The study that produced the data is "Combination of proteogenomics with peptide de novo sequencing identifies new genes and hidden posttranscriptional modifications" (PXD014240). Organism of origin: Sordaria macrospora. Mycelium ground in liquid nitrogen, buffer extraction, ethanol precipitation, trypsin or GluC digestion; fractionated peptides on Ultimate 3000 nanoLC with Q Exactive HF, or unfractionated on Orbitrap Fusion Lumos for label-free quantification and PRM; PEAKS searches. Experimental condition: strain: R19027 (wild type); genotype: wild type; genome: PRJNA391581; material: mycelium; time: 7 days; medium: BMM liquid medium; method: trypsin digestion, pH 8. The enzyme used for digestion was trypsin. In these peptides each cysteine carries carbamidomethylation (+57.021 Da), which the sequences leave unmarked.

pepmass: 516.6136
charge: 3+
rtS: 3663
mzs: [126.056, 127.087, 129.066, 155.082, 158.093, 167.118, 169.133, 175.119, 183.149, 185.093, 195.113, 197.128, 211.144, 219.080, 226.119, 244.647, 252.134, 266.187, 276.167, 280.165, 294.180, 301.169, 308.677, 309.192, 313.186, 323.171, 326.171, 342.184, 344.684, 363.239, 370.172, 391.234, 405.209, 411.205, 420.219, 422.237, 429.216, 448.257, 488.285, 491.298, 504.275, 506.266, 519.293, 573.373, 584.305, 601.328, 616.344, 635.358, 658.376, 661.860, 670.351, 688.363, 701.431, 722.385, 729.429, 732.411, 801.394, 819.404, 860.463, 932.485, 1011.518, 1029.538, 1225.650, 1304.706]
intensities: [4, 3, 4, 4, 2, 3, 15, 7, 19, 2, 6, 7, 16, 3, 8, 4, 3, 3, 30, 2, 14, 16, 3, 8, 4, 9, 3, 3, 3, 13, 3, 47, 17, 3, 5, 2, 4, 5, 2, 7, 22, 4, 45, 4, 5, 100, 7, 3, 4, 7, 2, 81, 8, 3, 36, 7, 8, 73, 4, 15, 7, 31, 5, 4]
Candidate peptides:
  AGPPPVPLMSPVETR [firm]
Modified residues: none | Precursor error: +0.8 ppm | Intensity explained: 91% | From protein: SH3 domain-containing protein (SMACR_07376, A0A8S8ZRZ9) | Position in protein: 810-824 | Organism: Sordaria macrospora | Measured neutral mass: 1546.819 Da
Assigned peaks: [(127.087, "int GP-CO"), (129.066, "b(2)"), (155.082, "int GP"), (158.093, "y(1)-NH3"), (167.118, "int PP-CO"), (169.133, "int PV-CO"), (175.119, "y(1)"), (183.149, "int PL-CO"), (185.093, "int SP"), (195.113, "int PP"), (197.128, "int PV"), (211.144, "int PL"), (219.080, "int MS"), (226.119, "b(3)"), (252.134, "int GPP"), (276.167, "y(2)"), (294.180, "int PPV"), (301.169, "y(5)(2+)"), (323.171, "b(4)"), (326.171, "int PVE"), (342.184, "int PLM"), (344.684, "y(6)(2+)"), (391.234, "int PPPV"), (405.209, "y(3)"), (420.219, "b(5)"), (429.216, "int PLMS"), (488.285, "int PPPVP"), (491.298, "a(6)"), (504.275, "y(4)"), (506.266, "y(9)-H2O(2+)"), (519.293, "b(6)"), (584.305, "y(5)-NH3"), (601.328, "y(5)"), (616.344, "b(7)"), (635.358, "int PPVPLM"), (661.860, "y(12)(2+)"), (670.351, "y(6)-H2O"), (688.363, "y(6)"), (701.431, "a(8)"), (729.429, "b(8)"), (801.394, "y(7)-H2O"), (819.404, "y(7)"), (860.463, "b(9)"), (932.485, "y(8)"), (1011.518, "y(9)-H2O"), (1029.538, "y(9)"), (1225.650, "y(11)"), (1304.706, "y(12)-H2O")]